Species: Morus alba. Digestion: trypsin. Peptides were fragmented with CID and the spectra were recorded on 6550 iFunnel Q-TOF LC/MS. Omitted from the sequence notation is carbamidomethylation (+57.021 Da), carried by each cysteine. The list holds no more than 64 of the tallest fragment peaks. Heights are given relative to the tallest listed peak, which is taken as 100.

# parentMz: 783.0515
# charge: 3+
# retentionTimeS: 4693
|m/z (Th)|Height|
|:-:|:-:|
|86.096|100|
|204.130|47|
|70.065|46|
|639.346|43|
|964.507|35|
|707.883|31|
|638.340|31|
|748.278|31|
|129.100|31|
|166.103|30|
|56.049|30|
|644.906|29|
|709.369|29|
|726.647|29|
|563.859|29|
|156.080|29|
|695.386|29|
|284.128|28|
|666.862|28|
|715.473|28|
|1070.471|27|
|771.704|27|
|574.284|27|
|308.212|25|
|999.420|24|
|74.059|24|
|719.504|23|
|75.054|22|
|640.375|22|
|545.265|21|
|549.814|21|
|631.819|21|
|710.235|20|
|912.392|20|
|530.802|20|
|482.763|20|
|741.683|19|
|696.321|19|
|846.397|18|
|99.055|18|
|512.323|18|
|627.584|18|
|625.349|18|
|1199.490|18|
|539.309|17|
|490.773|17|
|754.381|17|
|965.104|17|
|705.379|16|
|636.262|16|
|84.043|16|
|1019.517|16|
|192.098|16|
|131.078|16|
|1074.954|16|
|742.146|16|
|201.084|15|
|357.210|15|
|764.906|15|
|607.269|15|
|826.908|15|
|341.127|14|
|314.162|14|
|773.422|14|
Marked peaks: no assignments
Peptide candidates: no reliable match
Measured neutral mass: 2346.133 Da